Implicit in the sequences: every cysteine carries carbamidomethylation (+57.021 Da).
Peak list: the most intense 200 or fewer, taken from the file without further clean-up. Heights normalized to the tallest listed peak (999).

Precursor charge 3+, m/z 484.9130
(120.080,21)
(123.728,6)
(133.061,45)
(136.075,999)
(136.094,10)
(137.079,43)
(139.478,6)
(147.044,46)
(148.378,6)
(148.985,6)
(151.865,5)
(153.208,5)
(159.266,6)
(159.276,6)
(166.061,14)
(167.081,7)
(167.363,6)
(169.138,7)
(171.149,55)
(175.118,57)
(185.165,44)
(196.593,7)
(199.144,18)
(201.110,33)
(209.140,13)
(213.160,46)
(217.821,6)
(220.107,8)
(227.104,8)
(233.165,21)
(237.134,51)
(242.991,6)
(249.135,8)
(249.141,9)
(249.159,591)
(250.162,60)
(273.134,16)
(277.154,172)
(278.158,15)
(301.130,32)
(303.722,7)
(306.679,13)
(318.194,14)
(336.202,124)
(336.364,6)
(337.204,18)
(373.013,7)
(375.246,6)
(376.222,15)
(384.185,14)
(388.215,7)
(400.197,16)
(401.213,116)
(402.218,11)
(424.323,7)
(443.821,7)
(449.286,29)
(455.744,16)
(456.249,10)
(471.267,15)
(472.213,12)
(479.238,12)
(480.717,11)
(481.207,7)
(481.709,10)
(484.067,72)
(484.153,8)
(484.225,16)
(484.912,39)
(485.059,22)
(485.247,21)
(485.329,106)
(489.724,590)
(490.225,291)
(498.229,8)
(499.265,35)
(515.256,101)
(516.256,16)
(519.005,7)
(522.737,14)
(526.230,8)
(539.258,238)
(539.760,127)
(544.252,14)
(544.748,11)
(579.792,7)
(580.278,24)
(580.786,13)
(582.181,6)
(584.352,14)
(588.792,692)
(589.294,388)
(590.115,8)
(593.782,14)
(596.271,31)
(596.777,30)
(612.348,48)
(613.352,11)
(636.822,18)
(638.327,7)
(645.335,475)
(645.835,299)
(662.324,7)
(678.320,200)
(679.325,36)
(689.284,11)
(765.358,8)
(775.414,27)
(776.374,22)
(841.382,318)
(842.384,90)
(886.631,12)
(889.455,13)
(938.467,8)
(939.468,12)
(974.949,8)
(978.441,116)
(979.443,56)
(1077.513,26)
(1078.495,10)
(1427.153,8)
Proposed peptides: {"YLVVHYYNPER": "very high, 99%"}
Monoisotopic mass: 1451.7197 Da; Precursor mass error: -1.8 ppm; Backbone bonds with an ion: 9 of 10; Source protein: Splicing factor 3B subunit 6-like protein (SPBC29A3.07c, O59670); Observed mass: 1451.717 Da; Stretches of unproven order: P9-E10
Fragment ions:
m/z 136.08: imm(Y)
m/z 588.79: y9 2+
m/z 249.16: a2
m/z 489.72: y7 2+
m/z 645.34: y10 2+
m/z 589.29: y9 2+ iso1
m/z 841.38: y6
m/z 645.84: y10 2+ iso1
m/z 490.23: y7 2+ iso1
m/z 539.26: y8 2+
m/z 678.32: y5
m/z 277.15: b2
m/z 539.76: y8 2+ iso1
m/z 336.20: VVH internal
m/z 401.21: y3
m/z 978.44: y7
m/z 515.26: y4
m/z 842.38: y6 iso1
m/z 250.16: a2 iso1
m/z 175.12: y1
m/z 979.44: y7 iso1
m/z 171.15: VV-CO internal
m/z 237.13: VH internal
m/z 612.35: b5
m/z 213.16: LV internal
m/z 185.17: LV-CO internal
m/z 137.08: imm(Y) iso1
m/z 484.91: parent 3+
m/z 679.33: y5 iso1
m/z 499.27: VVHY internal
m/z 201.11: y3 2+
m/z 301.13: HY internal
m/z 449.29: LVVH internal
m/z 775.41: b6
m/z 1077.51: y8
m/z 580.28: y9-NH3 2+
m/z 485.25: parent 3+ iso1
m/z 337.20: VVH internal iso1
m/z 636.82: y10-NH3 2+
m/z 199.14: VV internal
m/z 400.20: VHY internal
m/z 516.26: y4 iso1
m/z 273.13: HY-CO internal
m/z 278.16: b2 iso1
m/z 376.22: b3
m/z 584.35: a5
m/z 384.19: y3-NH3
m/z 209.14: VH-CO internal
m/z 306.68: b5 2+
m/z 479.24: parent-NH3 3+
m/z 613.35: b5 iso1
m/z 402.22: y3 iso1
m/z 480.72: y7-H2O 2+
m/z 227.10: PE internal
m/z 938.47: b7
m/z 498.23: y4-NH3
m/z 481.21: y7-NH3 2+
m/z 579.79: y9-H2O 2+

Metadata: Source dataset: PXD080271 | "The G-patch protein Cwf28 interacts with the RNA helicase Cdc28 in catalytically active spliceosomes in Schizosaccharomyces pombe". The sample was sourced from Schizosaccharomyces pombe. Sample conditions: strain: h- cwf28-TAP::KanMX4; genotype: Cwf28 C-terminally TAP-tagged; material: tandem affinity purification eluate from cells; treatment: bait: Cwf28-TAP; medium: YE + 5S, 32 °C; extract: tandem affinity purification, tryptic digest. Enzyme used for proteolysis: trypsin. Instrument: LTQ Orbitrap Elite, HCD.